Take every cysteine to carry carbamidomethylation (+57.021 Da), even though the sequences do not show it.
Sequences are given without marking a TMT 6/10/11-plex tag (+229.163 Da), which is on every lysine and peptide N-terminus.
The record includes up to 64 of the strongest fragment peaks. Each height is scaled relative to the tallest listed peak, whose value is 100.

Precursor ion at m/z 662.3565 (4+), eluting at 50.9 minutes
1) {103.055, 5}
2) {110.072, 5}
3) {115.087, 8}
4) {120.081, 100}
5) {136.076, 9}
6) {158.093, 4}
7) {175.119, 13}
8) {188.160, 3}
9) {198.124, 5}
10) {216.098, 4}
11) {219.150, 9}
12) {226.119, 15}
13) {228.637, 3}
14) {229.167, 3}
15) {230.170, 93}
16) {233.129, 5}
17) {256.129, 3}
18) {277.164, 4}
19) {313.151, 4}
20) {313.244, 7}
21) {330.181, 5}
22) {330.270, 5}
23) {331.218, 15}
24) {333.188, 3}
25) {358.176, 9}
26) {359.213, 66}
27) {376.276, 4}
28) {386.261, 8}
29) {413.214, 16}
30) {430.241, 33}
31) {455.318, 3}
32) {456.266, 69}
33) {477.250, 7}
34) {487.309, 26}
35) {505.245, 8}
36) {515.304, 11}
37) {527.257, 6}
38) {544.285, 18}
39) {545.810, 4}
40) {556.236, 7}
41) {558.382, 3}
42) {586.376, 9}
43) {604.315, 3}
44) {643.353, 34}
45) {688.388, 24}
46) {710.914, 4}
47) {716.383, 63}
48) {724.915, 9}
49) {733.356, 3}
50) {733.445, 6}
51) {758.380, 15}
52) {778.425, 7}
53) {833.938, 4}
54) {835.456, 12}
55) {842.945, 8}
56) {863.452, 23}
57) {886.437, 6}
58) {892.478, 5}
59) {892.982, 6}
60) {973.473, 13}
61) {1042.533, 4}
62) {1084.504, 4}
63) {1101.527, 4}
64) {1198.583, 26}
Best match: EPPYFVEKPQSQDVNPGTR
Certainty: firm, 99%
Mods: only the fixed ones | Chemical formula: C113[13C]8H186N28[15N]2O36 | Error: +4.3 ppm | Bonds covered: 16 of 18 | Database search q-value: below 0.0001 | Protein match: Titin (Ttn, A2ASS6) | Protein positions: 5654-5672 | Taxon: Mus musculus
Fragment matches:
- imm(F), 120.081
- imm(Y), 136.076
- y1-NH3, 158.093
- y1, 175.119
- internal PQ-CO, 198.124
- internal QS, 216.098
- internal PQ, 226.119
- intact tag, 230.170
- internal PGT, 256.129
- internal PQS, 313.151
- a1, 331.218
- y3, 333.188
- internal PPY, 358.176
- b1, 359.213
- y4-NH3, 413.214
- y4, 430.241
- internal KP, 455.318
- b2, 456.266
- internal EK, 487.309
- internal PPYF, 505.245
- y5-NH3, 527.257
- y5, 544.285
- internal PQSQD, 556.236
- internal VEK, 586.376
- internal PPYFV, 604.315
- y6, 643.353
- a4, 688.388
- b4, 716.383
- b8^2+, 724.915
- internal PPYFVE, 733.356
- internal FVEK, 733.445
- y7, 758.380
- y12^2+, 778.425
- y13-H2O^2+, 833.938
- a5, 835.456
- y13^2+, 842.945
- b5, 863.452
- y8, 886.437
- y14^2+, 892.478
- y14^2+ isotope, 892.982
- y9, 973.473
- y10-NH3, 1084.504
- y10, 1101.527
- y11, 1198.583

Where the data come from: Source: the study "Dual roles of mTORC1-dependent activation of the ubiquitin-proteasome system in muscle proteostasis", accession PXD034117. This one is from Mus musculus. The sample: material: skeletal muscle. Proteins were subjected to digestion with trypsin. Acquisition was done on Q Exactive HF.